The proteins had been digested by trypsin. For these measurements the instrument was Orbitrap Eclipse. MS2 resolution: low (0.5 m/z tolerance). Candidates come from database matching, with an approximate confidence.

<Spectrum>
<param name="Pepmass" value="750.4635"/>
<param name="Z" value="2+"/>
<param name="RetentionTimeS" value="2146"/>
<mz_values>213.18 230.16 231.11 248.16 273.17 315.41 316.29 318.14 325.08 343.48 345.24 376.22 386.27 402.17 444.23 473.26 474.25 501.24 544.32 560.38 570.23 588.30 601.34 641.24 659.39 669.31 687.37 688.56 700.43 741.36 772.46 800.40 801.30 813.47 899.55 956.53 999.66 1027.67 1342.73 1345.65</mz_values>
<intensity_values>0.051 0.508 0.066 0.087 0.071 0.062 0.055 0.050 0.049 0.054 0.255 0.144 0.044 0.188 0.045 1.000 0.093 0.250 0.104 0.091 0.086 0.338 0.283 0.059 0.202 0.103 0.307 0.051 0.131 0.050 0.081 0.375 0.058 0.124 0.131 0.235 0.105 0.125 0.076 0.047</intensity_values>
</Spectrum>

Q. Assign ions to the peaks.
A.
345.24  b1
376.22  y1
402.17  b2
473.26  y2 or a3
501.24  b3
544.32  y3
560.38  a4
570.23  b4-H2O
588.30  b4
601.34  y4
659.39  a5
669.31  b5-H2O
687.37  b5
688.56  b5 M+1
700.43  y5
741.36  parent-H2O(2+)
772.46  a6
800.40  b6
801.30  b6 M+1
813.47  y6
899.55  b7
956.53  b8
999.66  y8
1027.67  b9

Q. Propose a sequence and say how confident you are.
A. (+229.16)-DGVSVLVGAPK(+229.16) (confidence 99%)

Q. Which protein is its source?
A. Integrin alpha-5 (Itga5, P11688), residues 75 to 85.

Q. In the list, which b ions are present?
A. b1, b2, b3, b4, b5, b6, b7, b8 and b9.

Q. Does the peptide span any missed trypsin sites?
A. No missed cleavages.